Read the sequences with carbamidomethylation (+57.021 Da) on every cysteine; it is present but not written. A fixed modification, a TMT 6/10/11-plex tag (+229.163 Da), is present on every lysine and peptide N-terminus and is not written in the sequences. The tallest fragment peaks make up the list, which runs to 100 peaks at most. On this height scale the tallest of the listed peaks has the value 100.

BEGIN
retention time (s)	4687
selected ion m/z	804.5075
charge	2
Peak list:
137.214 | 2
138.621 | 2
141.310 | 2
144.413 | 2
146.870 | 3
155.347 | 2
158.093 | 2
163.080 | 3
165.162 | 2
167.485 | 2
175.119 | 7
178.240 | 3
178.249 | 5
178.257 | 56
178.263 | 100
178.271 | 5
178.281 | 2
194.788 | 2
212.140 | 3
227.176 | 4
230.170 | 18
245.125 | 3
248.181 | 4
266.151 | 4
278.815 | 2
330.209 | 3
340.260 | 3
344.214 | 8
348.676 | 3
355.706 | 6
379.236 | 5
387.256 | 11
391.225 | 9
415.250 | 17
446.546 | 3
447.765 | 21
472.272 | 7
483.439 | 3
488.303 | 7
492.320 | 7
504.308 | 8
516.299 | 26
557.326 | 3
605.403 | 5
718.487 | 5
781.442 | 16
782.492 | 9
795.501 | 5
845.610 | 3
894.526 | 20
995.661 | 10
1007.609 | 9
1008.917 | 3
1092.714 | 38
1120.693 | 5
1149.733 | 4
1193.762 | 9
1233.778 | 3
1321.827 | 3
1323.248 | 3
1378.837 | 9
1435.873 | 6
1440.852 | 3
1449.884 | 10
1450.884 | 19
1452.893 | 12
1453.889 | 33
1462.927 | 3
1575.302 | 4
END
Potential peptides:
1) GGATPPALLLLLSR (prob. 0.99)
Modified residues: only the fixed ones | Theoretical neutral mass: 1606.9973 Da | Explained intensity: 38% | Cleavages seen: 11 of 13 | Neutral mass: 1607.000 Da | Stretches of unproven order: P6-A7, L12-S13
Fragment matches:
m/z 158.09: y1-NH3
m/z 175.12: y1
m/z 230.17: cleaved tag
m/z 245.13: y2-NH3
m/z 266.15: int(PPA)
m/z 340.26: int(LLL)
m/z 344.21: b2
m/z 379.24: int(PPAL)
m/z 387.26: a3
m/z 415.25: b3
m/z 488.30: a4
m/z 492.32: int(PPALL)
m/z 516.30: b4
m/z 605.40: int(PPALLL)
m/z 781.44: b7
m/z 795.50: p-H2O^2+
m/z 894.53: b8
m/z 995.66: y9
m/z 1007.61: b9
m/z 1092.71: y10
m/z 1120.69: b10
m/z 1193.76: y11
m/z 1233.78: b11
m/z 1321.83: y13

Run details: Sample species: Cricetulus griseus. Conditions of this sample: tmt channels: CHO-K1-IgG cells, CHL-YN-IgG cells, lung tissue (triplicates); fraction: 23. The protease used was trypsin. Tandem mass spectra were obtained on Orbitrap Fusion Lumos by means of HCD fragmentation.